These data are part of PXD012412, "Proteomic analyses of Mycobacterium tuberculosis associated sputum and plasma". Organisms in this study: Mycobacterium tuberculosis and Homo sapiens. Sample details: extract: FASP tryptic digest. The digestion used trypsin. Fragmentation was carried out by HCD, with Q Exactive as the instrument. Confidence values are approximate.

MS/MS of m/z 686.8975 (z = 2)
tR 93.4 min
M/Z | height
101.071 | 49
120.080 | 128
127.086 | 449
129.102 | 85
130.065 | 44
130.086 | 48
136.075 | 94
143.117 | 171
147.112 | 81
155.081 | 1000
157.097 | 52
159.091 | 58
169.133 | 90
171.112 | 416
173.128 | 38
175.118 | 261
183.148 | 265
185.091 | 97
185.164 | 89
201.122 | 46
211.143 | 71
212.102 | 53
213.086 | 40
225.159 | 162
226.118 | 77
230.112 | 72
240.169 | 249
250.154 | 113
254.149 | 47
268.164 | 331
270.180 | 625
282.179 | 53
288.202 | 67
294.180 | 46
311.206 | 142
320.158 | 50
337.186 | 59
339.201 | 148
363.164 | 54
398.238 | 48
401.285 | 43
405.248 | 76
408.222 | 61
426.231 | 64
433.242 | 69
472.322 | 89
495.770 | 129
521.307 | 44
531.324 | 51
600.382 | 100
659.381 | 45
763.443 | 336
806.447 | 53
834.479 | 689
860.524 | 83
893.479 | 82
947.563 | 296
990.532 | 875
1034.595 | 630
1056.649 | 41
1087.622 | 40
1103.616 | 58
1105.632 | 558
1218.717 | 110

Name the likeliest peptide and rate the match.
- GIVIPSFQALTAR | very strong, 99%

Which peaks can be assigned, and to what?
990.53 = y9 | 270.18 = b3 | 171.11 = b2 | 175.12 = y1 | 143.12 = a2 | 495.77 = y9^2+ | 120.08 = immonium F | 893.48 = y8 | 1103.62 = y10 | 363.16 = int SFQ | 806.45 = y7 | 531.32 = y5 | 101.07 = immonium Q | 659.38 = y6

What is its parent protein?
Apolipoprotein B-100 (APOB, P04114, Homo sapiens), residues 3874 to 3886.

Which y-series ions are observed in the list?
y1, y5, y6, y7, y8, y9 and y10.

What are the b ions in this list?
b2 and b3.